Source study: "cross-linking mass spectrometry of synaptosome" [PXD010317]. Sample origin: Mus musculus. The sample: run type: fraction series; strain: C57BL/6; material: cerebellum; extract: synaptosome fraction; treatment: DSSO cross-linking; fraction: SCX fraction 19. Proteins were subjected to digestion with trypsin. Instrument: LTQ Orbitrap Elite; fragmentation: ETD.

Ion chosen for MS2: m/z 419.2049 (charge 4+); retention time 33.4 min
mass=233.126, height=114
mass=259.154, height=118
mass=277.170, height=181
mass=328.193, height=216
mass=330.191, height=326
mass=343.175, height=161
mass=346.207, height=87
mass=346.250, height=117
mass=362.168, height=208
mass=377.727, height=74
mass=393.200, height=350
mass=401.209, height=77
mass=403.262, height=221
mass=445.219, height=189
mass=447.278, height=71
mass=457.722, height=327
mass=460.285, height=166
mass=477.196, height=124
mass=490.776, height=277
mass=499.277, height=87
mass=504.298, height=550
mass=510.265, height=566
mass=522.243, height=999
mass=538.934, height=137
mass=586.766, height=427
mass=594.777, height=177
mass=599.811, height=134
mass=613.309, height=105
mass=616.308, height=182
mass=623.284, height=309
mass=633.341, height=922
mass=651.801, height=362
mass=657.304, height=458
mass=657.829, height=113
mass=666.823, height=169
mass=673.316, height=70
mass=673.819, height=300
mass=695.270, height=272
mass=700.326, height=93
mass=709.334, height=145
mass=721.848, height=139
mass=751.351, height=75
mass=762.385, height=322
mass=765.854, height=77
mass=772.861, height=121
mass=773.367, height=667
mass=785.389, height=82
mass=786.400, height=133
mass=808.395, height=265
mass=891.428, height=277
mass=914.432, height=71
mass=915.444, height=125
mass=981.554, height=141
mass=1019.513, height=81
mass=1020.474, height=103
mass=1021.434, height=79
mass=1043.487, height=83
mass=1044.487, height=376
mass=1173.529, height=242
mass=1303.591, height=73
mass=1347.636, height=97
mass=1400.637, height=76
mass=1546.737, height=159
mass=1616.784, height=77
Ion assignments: 233.126 c2 | 328.193 z5++ | 343.175 z3 | 362.168 c3 | 377.727 z6++ | 477.196 c4 | 490.776 z8++ | 499.277 z4 | 599.811 z10++ | 666.823 c11++ | 695.270 c6 | 721.848 z12++ | 772.861 c13++ | 981.554 z8+H
Call: SQEDMSEPVRRDPK [99%]
Modified residues: none; Molecular formula: C67H112N22O26S; Precursor mass error: +3.9 ppm; Share of listed intensity explained: 16%; Bonds covered: 9 of 13; Protein match: CLIP-associating protein 2 (Clasp2, Q8BRT1); Protein positions: 947-960